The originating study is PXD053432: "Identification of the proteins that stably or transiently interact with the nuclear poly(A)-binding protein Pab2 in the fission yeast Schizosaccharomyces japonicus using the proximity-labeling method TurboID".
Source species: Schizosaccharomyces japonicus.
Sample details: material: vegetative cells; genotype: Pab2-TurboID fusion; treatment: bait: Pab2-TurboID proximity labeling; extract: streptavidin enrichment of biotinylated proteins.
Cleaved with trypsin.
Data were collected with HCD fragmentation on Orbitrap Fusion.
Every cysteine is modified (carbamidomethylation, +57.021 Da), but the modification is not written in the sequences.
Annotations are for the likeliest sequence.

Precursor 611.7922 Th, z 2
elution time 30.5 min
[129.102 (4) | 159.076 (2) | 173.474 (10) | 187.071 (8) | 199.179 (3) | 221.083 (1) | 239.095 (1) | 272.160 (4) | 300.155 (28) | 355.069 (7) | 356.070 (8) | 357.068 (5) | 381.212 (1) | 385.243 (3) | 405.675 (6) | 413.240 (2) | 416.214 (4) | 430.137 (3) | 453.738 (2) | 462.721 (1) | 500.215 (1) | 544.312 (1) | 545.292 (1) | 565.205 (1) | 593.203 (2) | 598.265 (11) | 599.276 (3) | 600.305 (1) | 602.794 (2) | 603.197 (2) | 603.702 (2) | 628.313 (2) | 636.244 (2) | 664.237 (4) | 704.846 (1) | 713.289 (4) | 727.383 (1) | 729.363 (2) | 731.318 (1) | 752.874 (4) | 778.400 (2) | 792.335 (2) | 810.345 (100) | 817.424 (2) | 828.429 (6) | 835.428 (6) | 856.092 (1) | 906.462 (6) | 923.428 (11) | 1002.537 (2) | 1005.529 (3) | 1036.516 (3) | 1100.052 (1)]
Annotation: 381.212 y3 | 598.265 y5 | 713.289 y6 | 810.345 y7 | 405.675 y7²⁺ | 923.428 y8 | 1036.516 y9 | 187.071 b2 | 300.155 b3 | 413.240 b4 | 129.102 y1-H2O | 792.335 y7-H2O | 159.076 a2 | 272.160 a3 | 385.243 a4 | 430.137 internal PDGC | 593.203 internal PDGCY | 664.237 internal PDGCYA
Best candidate: GEIIPDGCYAK 99%
Modifications: only the fixed ones | Chemical formula: C53H83N13O18S | Mass error: -0.1 ppm | Share of listed intensity explained: 67% | Backbone bonds with an ion: 6 of 10 | From protein: 60S ribosomal protein L10 (rpl10, B6K648) | Observed mass: 1221.570 Da | Residues the ladder does not order: G1-E2, G7-C8, Y9-K11